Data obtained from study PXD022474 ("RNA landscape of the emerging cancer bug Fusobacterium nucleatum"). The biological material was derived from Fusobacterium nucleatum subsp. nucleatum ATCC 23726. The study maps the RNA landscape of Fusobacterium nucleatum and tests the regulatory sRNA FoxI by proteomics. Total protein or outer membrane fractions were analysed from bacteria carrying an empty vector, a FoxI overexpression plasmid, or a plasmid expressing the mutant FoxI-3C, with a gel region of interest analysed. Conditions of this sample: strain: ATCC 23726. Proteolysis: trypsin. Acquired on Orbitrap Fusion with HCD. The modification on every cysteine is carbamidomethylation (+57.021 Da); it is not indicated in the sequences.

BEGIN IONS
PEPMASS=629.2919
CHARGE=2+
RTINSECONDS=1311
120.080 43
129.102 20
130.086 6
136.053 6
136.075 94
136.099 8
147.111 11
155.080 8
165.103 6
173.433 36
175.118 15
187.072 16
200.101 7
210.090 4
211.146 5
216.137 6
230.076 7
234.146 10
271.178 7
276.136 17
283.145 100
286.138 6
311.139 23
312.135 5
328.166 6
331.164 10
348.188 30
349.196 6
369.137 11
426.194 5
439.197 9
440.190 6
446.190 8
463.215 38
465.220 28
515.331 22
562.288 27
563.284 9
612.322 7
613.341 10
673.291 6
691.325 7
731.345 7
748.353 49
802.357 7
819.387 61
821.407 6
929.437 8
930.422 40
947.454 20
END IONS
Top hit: YFQAGEVDNSK
Probability: 99%
PTMs: none
Chemical formula: C55H80N14O20
Share of listed intensity explained: 78%
Species: Fusobacterium nucleatum
Precursor neutral mass: 1256.569 Da
Order taken from the database: Y1-F2
Labelled peaks: 147.111 y1 | 234.146 y2 | 348.188 y3 | 463.215 y4 | 562.288 y5 | 691.325 y6 | 748.353 y7 | 819.387 y8 | 947.454 y9 | 311.139 b2 | 439.197 b3 | 129.102 y1-H2O | 130.086 y1-NH3 | 216.137 y2-H2O | 331.164 y3-NH3 | 446.190 y4-NH3 | 802.357 y8-NH3 | 929.437 y9-H2O | 930.422 y9-NH3 | 465.220 y9-H2O 2+ | 283.145 a2 | 187.072 GE internal | 200.101 QA internal | 230.076 DN internal | 276.136 FQ internal | 286.138 GEV internal | 120.080 imm F | 136.075 imm Y